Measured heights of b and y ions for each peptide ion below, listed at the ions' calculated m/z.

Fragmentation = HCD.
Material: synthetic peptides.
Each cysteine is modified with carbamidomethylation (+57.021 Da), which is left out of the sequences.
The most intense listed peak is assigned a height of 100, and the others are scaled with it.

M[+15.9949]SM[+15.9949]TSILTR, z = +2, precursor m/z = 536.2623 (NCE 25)
175.119|29% [y1],
235.075|75% [b2],
276.167|64% [y2],
345.711|1% [y6²⁺],
382.110|50% [b3],
389.251|95% [y3],
419.229|21% [y7²⁺],
462.745|10% [y8²⁺],
483.158|20% [b4],
502.335|50% [y4],
570.190|6% [b5],
589.367|82% [y5],
683.274|5% [b6],
690.414|100% [y6],
796.358|5% [b7],
837.450|59% [y7],
897.406|2% [b8],
924.482|31% [y8]

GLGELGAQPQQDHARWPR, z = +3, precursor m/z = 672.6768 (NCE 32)
171.113|15% [b2],
175.119|4% [y1],
228.134|14% [b3],
272.172|4% [y2],
357.177|11% [b4],
411.728|15% [y6²⁺],
458.251|4% [y3],
470.261|2% [b5],
533.271|1% [y8²⁺],
597.300|2% [y9²⁺],
598.320|2% [b7],
645.826|57% [y10²⁺],
701.839|7% [b14²⁺],
709.855|11% [y11²⁺],
745.374|18% [y12²⁺],
773.885|100% [y13²⁺],
822.448|22% [y6],
830.427|53% [y14²⁺],
894.948|6% [y15²⁺],
923.459|45% [y16²⁺],
1290.645|1% [y10]

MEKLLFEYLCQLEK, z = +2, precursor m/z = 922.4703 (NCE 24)
147.113|11% [y1],
261.090|12% [b2],
389.185|25% [b3],
389.239|9% [y3],
502.269|84% [b4],
615.353|61% [b5],
677.329|27% [y5],
762.422|33% [b6],
790.413|22% [y6],
792.429|55% [y12²⁺],
891.464|21% [b7],
953.476|51% [y7],
1082.519|71% [y8],
1167.612|24% [b9],
1229.587|100% [y9],
1342.671|97% [y10],
1455.755|39% [y11],
1697.828|10% [b13]

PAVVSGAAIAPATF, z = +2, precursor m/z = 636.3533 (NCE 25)
166.086|21% [y1],
169.097|22% [b2],
267.134|48% [y2],
268.166|15% [b3],
338.171|3% [y3],
367.234|18% [b4],
435.224|100% [y4],
454.266|8% [b5],
506.261|45% [y5],
511.287|4% [b6],
582.325|15% [b7],
619.345|2% [y6],
653.362|43% [b8],
690.382|2% [y7],
766.446|43% [b9],
837.483|62% [b10],
905.473|1% [y10],
934.536|1% [b11],
1005.573|13% [b12],
1106.620|4% [b13]

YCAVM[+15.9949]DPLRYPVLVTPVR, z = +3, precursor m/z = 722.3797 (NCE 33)
175.119|7% [y1],
324.101|22% [b2],
371.240|4% [y3],
395.138|14% [b3],
440.784|1% [y8²⁺],
472.288|7% [y4],
494.207|2% [b4],
561.757|3% [b9²⁺],
571.356|8% [y5],
600.367|3% [y10²⁺],
641.242|1% [b5],
643.289|1% [b10²⁺],
656.909|1% [y11²⁺],
684.440|13% [y6],
691.815|1% [b11²⁺],
705.435|100% [y12²⁺],
741.349|1% [b12²⁺],
756.269|1% [b6],
762.948|8% [y13²⁺],
783.509|5% [y7],
836.466|21% [y14²⁺],
880.561|13% [y8],
886.000|20% [y15²⁺],
921.519|46% [y16²⁺],
1001.534|11% [y17²⁺],
1043.625|6% [y9],
1122.507|1% [b9],
1285.570|1% [b10]

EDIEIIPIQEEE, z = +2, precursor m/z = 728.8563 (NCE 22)
148.060|5% [y1],
245.077|2% [b2],
277.103|2% [y2],
358.161|4% [b3],
406.146|2% [y3],
487.203|11% [b4],
534.204|5% [y4],
600.288|46% [b5],
713.372|39% [b6],
744.341|100% [y6],
810.424|1% [b7],
857.425|14% [y7],
923.508|2% [b8],
1051.567|2% [b9],
1099.552|1% [y9],
1180.610|1% [b10],
1309.652|1% [b11]

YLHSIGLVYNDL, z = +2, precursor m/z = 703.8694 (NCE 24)
132.102|6% [y1],
247.129|37% [y2],
277.155|2% [b2],
361.172|34% [y3],
392.721|2% [b7²⁺],
414.214|9% [b3],
442.255|6% [b8²⁺],
501.246|6% [b4],
523.787|9% [b9²⁺],
524.235|42% [y4],
580.809|9% [b10²⁺],
614.330|13% [b5],
623.304|13% [y5],
638.322|41% [b11²⁺],
671.351|11% [b6],
736.388|1% [y6],
784.435|50% [b7],
793.409|2% [y7],
883.504|100% [b8],
906.493|1% [y8],
993.525|1% [y9],
1046.567|29% [b9],
1130.584|1% [y10],
1160.610|13% [b10],
1275.637|8% [b11]